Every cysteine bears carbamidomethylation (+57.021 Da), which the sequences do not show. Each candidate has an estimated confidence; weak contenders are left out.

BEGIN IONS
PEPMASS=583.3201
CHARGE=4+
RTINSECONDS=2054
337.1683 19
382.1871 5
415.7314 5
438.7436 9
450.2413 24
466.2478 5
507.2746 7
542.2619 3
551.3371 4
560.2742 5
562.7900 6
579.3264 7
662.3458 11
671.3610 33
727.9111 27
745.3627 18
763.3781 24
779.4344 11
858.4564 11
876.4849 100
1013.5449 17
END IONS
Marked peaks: 779.4344 (y7+), 876.4849 (y8+), 438.7436 (y8++), 1013.5449 (y9+), 507.2746 (y9++), 671.3610 (y12++), 727.9111 (y13++), 337.1683 (b3+), 450.2413 (b4+), 763.3781 (b7+), 382.1871 (b7++), 562.7900 (y10-NH3++), 662.3458 (y12-H2O++), 745.3627 (b7-H2O+), 858.4564 (b8-H2O+), 560.2742 (int PPTYT)
Putative peptide: AHQIPDTLLSLQHPPTYTLGK
Assignment confidence: fairly confident, 90%
Mods: none; Formula: C106H168N28O31; Theoretical neutral mass: 2329.2430 Da; Mass error: +3.5 ppm; Matched intensity: 93%; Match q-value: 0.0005; Order not shown by the fragments: A1-Q3, P5-T7, S10-Q12, P15-K21

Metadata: The sample was taken from Arabidopsis thaliana. Conditions of this sample: strain: Col-0; time: 2.5 weeks growth; medium: soil, 16 hour photoperiod. The sample was digested using trypsin. Run on Q Exactive.